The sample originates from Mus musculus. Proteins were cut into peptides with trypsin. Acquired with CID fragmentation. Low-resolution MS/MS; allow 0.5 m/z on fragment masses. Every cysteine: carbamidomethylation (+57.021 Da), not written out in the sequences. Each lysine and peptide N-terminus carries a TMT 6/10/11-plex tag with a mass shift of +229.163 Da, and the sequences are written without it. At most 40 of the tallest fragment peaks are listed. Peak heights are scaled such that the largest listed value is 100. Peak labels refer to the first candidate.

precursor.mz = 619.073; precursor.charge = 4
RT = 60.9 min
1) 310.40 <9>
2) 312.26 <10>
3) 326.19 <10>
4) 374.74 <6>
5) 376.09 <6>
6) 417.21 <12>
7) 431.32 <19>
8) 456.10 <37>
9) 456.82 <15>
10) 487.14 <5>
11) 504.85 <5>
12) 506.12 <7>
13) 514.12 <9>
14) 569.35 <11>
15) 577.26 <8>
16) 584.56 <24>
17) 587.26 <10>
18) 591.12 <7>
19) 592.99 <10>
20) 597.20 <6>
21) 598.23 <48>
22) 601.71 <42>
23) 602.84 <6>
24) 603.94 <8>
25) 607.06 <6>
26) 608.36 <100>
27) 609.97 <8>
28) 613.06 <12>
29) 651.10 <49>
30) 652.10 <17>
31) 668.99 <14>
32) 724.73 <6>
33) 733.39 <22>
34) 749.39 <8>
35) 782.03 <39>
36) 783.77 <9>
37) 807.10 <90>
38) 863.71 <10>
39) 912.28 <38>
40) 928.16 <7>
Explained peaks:
y1 376.09
y3++ 310.40
y7++ 587.26
y8++ 668.99
y9++ 733.39
y10++ 807.10
y12++ 912.28
y12+++ 608.36
b3++ 326.19
b5++ 431.32
b7++ 569.35
b8++ 651.10
b10++ 782.03
b12++ 928.16
b2 or y6++ 514.12
y11++ or b11++ 863.71
Putative peptide: HFHPLFEYFDYESRK (prob. 0.99)
Modified residues: only the fixed ones | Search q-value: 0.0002 | Protein match: Vacuolar protein sorting-associated protein 35 (Vps35, Q9EQH3)